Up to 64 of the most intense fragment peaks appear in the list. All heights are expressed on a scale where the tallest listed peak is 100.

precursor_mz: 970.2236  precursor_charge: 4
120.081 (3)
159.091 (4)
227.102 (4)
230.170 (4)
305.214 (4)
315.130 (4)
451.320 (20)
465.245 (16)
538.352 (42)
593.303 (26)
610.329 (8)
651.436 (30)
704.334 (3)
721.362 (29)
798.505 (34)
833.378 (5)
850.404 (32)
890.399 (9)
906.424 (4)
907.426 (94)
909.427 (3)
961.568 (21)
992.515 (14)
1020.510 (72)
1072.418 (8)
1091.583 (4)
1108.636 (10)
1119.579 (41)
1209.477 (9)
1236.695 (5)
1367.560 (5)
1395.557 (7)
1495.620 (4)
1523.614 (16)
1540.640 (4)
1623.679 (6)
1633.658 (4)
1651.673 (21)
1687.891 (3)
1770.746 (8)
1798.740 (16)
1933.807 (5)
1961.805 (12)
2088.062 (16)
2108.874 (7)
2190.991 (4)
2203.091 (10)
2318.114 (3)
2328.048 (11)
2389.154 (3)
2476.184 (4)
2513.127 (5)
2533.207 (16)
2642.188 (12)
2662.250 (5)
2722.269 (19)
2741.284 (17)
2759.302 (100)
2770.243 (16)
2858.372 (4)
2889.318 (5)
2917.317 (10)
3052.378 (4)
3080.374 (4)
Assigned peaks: 451.320 y1; 538.352 y2; 651.436 y3; 798.505 y4; 961.568 y5; 1108.636 y6; 1236.695 y7; 1687.891 y10; 2088.062 y13; 2203.091 y14; 2318.114 y15; 2389.154 y16; 2476.184 y17; 2533.207 y18; 2662.250 y19; 2759.302 y20; 2858.372 y21; 465.245 b1; 593.303 b2; 721.362 b3; 850.404 b4; 907.426 b5; 1020.510 b6; 1119.579 b7; 2190.991 b17; 2328.048 b18; 2642.188 b20; 2770.243 b21; 2917.317 b22; 3080.374 b23; 2741.284 y20-H2O; 704.334 b3-NH3; 833.378 b4-NH3; 890.399 b5-NH3; 992.515 a6; 1091.583 a7; 2889.318 a22; 3052.378 a23; 227.102 internal-PE; 315.130 internal-QEG; 120.081 imm F; 159.091 imm W; 305.214 intact tag
First choice: (tmtpro)-C(cam)QQEGLVPEGSADDERDHWQQFYFLSK(tmtpro) (99%)
PTMs: a TMTpro tag on the N-terminus, carbamidomethylation on C1 and a TMTpro tag on K27
Formula: C159[13C]14H255N41[15N]4O54S
Monoisotopic mass: 3876.8663 Da
Precursor error: -0.3 ppm
Bonds covered: 23 of 26
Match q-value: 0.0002
Source protein: F-box protein 2 (Fbxo2, A0A8I6A9Y7)
Protein positions: 192-218
Organism: Rattus norvegicus
Order not fixed by the main ion series: E15-D17, W19-Q20

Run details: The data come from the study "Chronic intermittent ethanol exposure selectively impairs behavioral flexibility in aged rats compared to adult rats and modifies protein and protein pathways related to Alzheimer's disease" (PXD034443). Sample species: Rattus norvegicus. Digestion enzyme: trypsin. Instrument of acquisition: Q Exactive HF.